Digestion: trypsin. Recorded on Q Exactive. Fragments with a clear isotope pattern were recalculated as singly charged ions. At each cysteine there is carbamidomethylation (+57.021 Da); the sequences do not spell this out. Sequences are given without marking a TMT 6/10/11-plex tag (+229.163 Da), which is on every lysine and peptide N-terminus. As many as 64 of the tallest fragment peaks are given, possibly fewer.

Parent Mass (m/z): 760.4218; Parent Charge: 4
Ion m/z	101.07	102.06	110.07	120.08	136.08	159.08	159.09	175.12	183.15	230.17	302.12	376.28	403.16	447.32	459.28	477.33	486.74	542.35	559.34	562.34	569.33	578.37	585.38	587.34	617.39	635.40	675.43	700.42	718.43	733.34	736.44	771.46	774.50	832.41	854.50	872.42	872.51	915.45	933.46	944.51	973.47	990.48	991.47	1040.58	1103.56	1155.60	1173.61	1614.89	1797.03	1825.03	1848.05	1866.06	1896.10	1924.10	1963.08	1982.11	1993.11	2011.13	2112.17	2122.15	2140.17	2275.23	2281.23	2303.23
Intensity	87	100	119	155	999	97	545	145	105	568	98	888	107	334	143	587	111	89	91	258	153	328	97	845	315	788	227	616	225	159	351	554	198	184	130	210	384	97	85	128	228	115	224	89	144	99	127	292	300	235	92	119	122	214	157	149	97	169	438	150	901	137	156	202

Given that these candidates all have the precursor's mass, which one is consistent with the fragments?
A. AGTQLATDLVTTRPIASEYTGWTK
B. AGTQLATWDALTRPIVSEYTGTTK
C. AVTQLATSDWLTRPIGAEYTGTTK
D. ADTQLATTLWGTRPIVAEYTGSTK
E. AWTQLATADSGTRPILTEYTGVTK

Answer: B

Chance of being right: 99%
Fragment assignments: 136.08 [Y immonium], 2140.17 [b18], 376.28 [y1], 587.34 [b4], 635.40 [y4], 700.42 [b5], 477.33 [y2], 230.17 [intact tag], 771.46 [b6], 159.09 [W immonium], 2112.17 [a18], 872.51 [b7], 736.44 [y5], 578.37 [y3], 617.39 [y4-18], 1797.03 [a15], 1614.89 [b13], 1825.03 [b15], 718.43 [y5-18], 1924.10 [b16], 2303.23 [b19], 2011.13 [b17], 1963.08 [y16-18], 569.33 [b4-18], 2122.15 [b18-18], 459.28 [b3], 2275.23 [a19], 854.50 [b7-18], 1173.61 [b9], 1896.10 [a16], 1866.06 [y15], 403.16 [internal-TWD], 102.06 [E immonium], 1155.60 [b9-18], 302.12 [internal-WD], 1993.11 [b17-18], 159.08 [internal-GT], 1848.05 [y15-18], 559.34 [a4], 1040.58 [b8-18], 101.07 [Q immonium]